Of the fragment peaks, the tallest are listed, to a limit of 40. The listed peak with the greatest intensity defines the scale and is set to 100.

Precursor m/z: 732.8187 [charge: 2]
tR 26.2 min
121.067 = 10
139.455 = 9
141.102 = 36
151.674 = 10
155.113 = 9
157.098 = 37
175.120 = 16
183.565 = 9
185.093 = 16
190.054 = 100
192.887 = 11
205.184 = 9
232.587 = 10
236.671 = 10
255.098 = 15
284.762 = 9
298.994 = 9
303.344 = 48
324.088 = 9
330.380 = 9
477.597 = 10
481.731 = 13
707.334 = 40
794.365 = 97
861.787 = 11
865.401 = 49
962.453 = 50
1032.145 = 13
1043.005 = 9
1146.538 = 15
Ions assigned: int. PS-CO 157.098, y_1 175.120, int. PS 185.093, b_1 190.054, b_2-CH4SO 255.098, y_10^2 481.731, y_7 707.334, y_8 794.365, y_9 865.401, y_10 962.453, y_12 1146.538
Best candidate: [+42.0106]-M[+15.9949]EPSPASGGSETTR
Assignment confidence: very high, 99%
Alternatives: -
Calculated monoisotopic mass: 1463.6198 Da
Matched intensity: 64%
Bonds covered: 7 of 13
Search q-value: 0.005
Source protein: Probable proton-coupled zinc antiporter SLC30A3 (Slc30a3, Q6QIX3)
Residues: 1-14
Measured neutral mass: 1463.623 Da
Order not shown by the fragments: P3-S4, G8-T13

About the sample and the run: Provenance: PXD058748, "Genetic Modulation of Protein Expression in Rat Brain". The sample derives from Rattus norvegicus. The sample: material: whole brain. The digest was prepared with trypsin. Note that the data were acquired on Orbitrap Fusion with HCD fragmentation.